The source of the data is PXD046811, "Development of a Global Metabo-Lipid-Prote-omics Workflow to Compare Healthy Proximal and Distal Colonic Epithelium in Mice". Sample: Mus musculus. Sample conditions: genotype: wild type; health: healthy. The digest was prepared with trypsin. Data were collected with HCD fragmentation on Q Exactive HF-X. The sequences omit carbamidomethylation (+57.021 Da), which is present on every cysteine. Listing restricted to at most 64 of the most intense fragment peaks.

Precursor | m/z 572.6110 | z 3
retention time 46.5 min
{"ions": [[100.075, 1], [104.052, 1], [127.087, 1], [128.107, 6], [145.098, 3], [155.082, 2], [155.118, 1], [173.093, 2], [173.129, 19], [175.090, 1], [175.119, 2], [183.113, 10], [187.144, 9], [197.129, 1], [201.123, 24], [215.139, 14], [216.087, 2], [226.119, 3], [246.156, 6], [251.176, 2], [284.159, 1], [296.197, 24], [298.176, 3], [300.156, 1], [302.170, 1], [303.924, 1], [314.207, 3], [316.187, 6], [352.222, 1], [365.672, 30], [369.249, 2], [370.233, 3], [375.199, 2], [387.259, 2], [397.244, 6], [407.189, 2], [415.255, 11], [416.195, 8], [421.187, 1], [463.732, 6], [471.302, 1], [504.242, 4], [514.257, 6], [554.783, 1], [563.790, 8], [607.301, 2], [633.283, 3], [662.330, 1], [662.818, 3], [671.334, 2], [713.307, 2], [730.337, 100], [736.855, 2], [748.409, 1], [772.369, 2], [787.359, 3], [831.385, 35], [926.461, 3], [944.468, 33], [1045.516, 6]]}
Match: ATAMQSSGSFNYARPK (0.90)
PTMs: none; Chemical formula: C73H114N22O24S; Calculated monoisotopic mass: 1714.8097 Da; Explained intensity: 8%; Protein's organism: Mus musculus
Identified fragments:
* 104.052 = immonium M
* 145.098 = a2
* 155.082 = b2-H2O
* 173.093 = b2
* 226.119 = b3-H2O
* 471.302 = y4
* 554.783 = y10-H2O 2+
* 563.790 = y10 2+
* 607.301 = y11 2+
* 662.330 = y12-H2O 2+
* 662.818 = y12-NH3 2+
* 671.334 = y12 2+
* 736.855 = y13 2+
* 748.409 = y6
* 772.369 = y14 2+
Further peaks fit a co-eluting peptide: VTLTPEEEAR [z=2] - y1 175.119, b2 201.123, y2 246.156, b3 314.207, y3 375.199, b4 415.255, y4 504.242, y5 633.283, y6 730.337, y7 831.385, y8 944.468, y9 1045.516